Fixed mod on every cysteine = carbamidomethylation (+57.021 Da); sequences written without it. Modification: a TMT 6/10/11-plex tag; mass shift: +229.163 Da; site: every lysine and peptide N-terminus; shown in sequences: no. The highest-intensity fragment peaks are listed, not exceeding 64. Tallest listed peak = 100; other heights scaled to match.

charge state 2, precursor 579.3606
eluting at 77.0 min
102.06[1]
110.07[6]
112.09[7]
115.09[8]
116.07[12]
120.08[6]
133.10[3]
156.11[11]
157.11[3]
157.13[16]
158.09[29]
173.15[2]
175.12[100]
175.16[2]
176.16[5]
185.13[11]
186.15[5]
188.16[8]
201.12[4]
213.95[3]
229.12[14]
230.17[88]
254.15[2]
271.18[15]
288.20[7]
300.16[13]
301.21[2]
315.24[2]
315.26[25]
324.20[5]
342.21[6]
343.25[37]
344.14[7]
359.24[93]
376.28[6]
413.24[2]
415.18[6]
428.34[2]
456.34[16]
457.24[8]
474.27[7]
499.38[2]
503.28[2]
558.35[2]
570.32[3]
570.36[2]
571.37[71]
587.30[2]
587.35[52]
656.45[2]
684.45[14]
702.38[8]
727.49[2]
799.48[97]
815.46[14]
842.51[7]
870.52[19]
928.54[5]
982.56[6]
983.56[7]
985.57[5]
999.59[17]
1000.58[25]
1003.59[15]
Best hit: LLDLDALR
Probability: 99%
Modified residues: only the fixed ones
Calculated monoisotopic mass: 1156.7019 Da
Error: +4.1 ppm
Intensity explained: 81%
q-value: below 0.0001
Protein: CAP-Gly domain-containing linker protein 1 (Clip1, Q922J3)
Species: Mus musculus
Fragment annotation: {"y(1)": 175.12, "b(5)": 799.48, "y(3)": 359.24, "tag ion": 230.17, "b(3)": 571.37, "y(5)": 587.35, "b(1)": 343.25, "y(1)-NH3": 158.09, "a(1)": 315.26, "b(6)": 870.52, "internal AL-CO": 157.13, "b(2)": 456.34, "y(2)-NH3": 271.18, "y(7)": 815.46, "b(4)": 684.45, "internal LD": 229.12, "internal LDA": 300.16, "internal AL": 185.13, "y(4)-NH3": 457.24, "y(6)": 702.38, "y(2)": 288.20, "immonium R-NH3": 112.09, "internal DLD": 344.14, "y(4)": 474.27, "internal DLDA": 415.18, "y(3)-NH3": 342.21, "internal LD-CO": 201.12, "y(1)-H2O": 157.11, "y(5)-NH3": 570.32, "a(4)": 656.45, "a(2)": 428.34, "internal LDAL": 413.24}

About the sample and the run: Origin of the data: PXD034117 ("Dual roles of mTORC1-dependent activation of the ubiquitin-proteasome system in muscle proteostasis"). Organism of origin: Mus musculus. The sample: material: skeletal muscle. Proteolytic enzyme: trypsin. Spectrometer: Q Exactive HF.